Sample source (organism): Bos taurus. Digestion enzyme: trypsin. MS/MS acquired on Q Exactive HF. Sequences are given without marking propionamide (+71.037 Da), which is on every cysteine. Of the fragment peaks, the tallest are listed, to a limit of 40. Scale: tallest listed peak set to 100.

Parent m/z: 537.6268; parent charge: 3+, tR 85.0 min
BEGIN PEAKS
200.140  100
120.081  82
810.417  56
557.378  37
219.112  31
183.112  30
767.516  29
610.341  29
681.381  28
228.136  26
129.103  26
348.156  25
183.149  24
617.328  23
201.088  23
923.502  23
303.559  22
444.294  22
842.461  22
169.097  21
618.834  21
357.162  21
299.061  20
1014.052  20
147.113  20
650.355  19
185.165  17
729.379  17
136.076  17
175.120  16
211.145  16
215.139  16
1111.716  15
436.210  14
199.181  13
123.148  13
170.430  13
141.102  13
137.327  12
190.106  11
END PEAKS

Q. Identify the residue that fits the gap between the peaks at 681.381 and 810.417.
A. The gap amounts to 129.036; the matching residue is glutamate (E) at residue mass 129.043.

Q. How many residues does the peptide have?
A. Residues: 14.

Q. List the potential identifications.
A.
  NLFAEIIEAHLANR (0.99)

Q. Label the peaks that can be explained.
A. 200.140 = a2, 120.081 = imm. F, 810.417 = y7, 219.112 = internal-FA, 610.341 = y5, 681.381 = y6, 228.136 = b2, 348.156 = internal-FAE, 617.328 = b11-18(2+), 201.088 = internal-AE, 923.502 = y8, 618.834 = y11(2+), 175.120 = y1

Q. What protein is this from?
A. Histone PARylation factor 1 (HPF1, A2VDY4), residues 323 to 336.